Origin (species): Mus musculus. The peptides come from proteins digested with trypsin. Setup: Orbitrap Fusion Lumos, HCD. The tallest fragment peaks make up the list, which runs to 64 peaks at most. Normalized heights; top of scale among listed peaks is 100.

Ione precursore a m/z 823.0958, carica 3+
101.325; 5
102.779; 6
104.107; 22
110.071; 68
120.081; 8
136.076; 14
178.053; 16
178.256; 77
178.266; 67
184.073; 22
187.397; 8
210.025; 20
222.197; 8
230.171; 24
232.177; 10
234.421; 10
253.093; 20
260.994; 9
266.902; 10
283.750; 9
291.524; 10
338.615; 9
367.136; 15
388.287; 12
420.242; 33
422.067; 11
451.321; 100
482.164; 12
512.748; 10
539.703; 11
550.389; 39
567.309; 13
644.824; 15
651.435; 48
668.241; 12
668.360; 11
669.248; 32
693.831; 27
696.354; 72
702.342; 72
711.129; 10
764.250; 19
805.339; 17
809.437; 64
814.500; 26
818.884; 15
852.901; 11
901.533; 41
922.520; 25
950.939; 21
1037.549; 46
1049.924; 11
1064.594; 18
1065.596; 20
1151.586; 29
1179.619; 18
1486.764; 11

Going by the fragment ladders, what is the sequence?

The neutral mass of the precursor (m/z 823.0958, 3+) is 2466.266 Da.

Reading the y ions from the C-terminus, with water plus a proton (19.018) as the start:
y1 451.321: +432.303 = K(+304.21)
y2 550.389: +99.068 = V
y3 651.435: +101.046 = T
y4 814.500: +163.065 = Y
y5 901.533: +87.033 = S
y6 1064.594: +163.061 = Y
y7 1179.619: +115.025 = D
The last y ion falls 1287.65 short of MH+, which corresponds to a stretch that the mass alone does not identify

The b ions, taken from the N-terminus, build up from a proton (1.007):
b1 420.242: +419.235 = D with the terminal +304.21
b2 567.309: +147.067 = F
b3 696.354: +129.045 = E
b4 809.437: +113.083 = L/I
b5 922.520: +113.083 = L/I
b6 1037.549: +115.029 = D
b7 1151.586: +114.037 = N

From b 1151.586, y 1179.619 and the neutral mass: 137.08 = H

[+304.2071]-DFEIIDNHDYSYTVK[+304.2071] is the matched peptide, and its calculated mass is 2466.256 Da. The steps do not tell L from I, so the letters chosen there are not shown by the ladders.

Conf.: high, 99%
Explained peaks:
451.321,y1
550.389,y2
651.435,y3
814.500,y4
901.533,y5
1064.594,y6
1179.619,y7
420.242,b1
567.309,b2
696.354,b3
809.437,b4
922.520,b5
1037.549,b6
1151.586,b7
644.824,b8^2
702.342,b9^2
693.831,b9-17^2
818.884,b11-17^2
950.939,b13-17^2
668.360,a3
253.093,internal HD
367.136,internal DNH
482.164,internal DNHD
110.071,imm(H)
120.081,imm(F)
136.076,imm(Y)
1065.596,y6 M+1